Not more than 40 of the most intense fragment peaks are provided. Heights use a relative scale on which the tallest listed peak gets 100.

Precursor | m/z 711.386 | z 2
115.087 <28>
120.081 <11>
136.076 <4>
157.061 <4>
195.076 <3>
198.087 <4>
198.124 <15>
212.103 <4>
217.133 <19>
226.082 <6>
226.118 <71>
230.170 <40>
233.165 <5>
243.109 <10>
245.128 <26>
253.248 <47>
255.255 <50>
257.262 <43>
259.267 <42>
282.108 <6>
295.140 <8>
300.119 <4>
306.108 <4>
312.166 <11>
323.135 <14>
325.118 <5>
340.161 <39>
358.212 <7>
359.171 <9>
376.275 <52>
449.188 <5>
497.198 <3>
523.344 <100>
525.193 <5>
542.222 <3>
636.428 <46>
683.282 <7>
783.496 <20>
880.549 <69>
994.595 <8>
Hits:
#1 SDPQNPFIFK[TMT6plex]	very strong, 99%
Theoretical neutral mass: 1420.7554 Da | Share of listed intensity explained: 49% | Residues whose order the peaks leave open: S1-P3
Peak annotations: 120.08: imm(F) | 230.17: whole tag | 282.11: b3-H2O | 300.12: b3 | 340.16: int(PQN) | 358.21: int(PFI) | 359.17: int(NPF) | 376.28: y1 | 523.34: y2 | 525.19: b5-NH3 | 542.22: b5 | 636.43: y3 | 783.50: y4 | 880.55: y5 | 994.60: y6

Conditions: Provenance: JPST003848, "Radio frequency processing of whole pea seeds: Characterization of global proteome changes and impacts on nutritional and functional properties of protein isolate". organism=Lathyrus oleraceus subsp. oleraceus. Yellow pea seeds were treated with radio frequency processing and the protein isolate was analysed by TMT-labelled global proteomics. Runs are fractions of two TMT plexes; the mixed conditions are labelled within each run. Protein isolate from pea seeds, TMT labelling, fractionation into 8 fractions per plex, LC-MS/MS on Q Exactive. The sample: material: seed protein isolate. The sample was digested using trypsin. Spectra were acquired on Q Exactive.